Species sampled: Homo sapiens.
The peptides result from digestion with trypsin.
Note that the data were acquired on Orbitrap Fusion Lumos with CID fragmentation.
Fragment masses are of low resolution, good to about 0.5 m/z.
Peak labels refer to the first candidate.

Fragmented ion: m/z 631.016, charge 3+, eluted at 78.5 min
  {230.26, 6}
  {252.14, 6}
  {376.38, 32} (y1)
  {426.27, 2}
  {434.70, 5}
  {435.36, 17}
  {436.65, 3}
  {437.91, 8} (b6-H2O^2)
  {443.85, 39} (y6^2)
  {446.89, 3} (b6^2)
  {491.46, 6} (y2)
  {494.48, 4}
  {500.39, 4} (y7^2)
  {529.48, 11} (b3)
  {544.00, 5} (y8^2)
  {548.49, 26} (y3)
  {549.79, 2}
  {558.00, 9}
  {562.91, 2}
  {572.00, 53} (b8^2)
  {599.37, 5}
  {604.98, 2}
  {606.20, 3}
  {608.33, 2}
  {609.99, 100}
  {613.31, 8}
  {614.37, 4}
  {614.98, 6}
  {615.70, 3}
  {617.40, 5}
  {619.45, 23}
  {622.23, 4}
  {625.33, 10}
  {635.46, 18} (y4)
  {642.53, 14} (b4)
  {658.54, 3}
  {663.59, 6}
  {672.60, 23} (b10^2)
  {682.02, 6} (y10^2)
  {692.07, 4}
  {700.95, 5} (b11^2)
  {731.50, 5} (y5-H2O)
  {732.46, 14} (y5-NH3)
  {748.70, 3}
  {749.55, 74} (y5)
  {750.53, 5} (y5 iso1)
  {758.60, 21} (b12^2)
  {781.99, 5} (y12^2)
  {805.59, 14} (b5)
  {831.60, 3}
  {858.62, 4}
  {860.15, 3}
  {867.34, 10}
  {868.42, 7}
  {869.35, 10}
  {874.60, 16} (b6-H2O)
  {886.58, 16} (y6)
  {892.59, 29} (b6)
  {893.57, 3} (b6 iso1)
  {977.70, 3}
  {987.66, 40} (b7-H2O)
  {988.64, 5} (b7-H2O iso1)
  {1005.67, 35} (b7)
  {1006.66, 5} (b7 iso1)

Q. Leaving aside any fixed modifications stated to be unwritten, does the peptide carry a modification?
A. Yes - a TMT 6/10/11-plex tag on the N-terminus and a TMT 6/10/11-plex tag on K13.

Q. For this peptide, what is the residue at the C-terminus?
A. K, that is, lysine.

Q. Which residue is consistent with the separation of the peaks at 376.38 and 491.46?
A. The match is aspartate (D): gap 115.08, residue mass 115.03.

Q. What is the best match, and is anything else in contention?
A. [TMT6plex]-VAELYSIHNSGDK[TMT6plex]
Assignment confidence: almost certain, 99%

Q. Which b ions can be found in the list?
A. b3, b4, b5, b6, b7, b8, b10, b11 and b12.